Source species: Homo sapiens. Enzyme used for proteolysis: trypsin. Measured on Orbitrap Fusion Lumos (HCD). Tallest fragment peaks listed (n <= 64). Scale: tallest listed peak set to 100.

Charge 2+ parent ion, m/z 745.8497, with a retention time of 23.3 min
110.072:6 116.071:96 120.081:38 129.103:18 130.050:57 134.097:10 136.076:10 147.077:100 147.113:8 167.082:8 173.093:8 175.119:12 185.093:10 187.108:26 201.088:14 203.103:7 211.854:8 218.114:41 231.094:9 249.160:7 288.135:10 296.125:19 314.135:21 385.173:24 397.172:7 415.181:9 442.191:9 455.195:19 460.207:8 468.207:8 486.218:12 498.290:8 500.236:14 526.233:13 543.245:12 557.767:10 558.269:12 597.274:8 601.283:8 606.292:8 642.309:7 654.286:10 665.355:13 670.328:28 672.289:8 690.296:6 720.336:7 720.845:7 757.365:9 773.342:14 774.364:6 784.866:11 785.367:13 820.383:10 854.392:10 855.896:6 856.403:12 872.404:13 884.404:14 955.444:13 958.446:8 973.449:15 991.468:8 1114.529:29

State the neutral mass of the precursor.
The neutral mass is 1489.685 Da, from (m/z − 1.00728) × 2.

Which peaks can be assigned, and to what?
y1 +P 116.071; y2 +A 187.108; y5 +PSE 500.236; y6 +T 601.283; b2 +TE 231.094; b5 +TGA 460.207; b7 +TE 690.296; b10 +TVT 991.468; y4-18 385.173; b3-18 314.135; b5-18 442.191; b6-18 543.245; b7-18 672.289; b8-18 773.342; b9-18 872.404; b10-18 973.449; a2 203.103; int TPSE 415.181

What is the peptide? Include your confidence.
{"TETGATETVTPSEAP": 0.99}

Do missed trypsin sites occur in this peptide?
No missed sites.

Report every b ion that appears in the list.
b2, b5, b7 and b10.

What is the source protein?
Thioredoxin domain-containing protein 5 (TXNDC5, Q8NBS9), residues 297 to 311.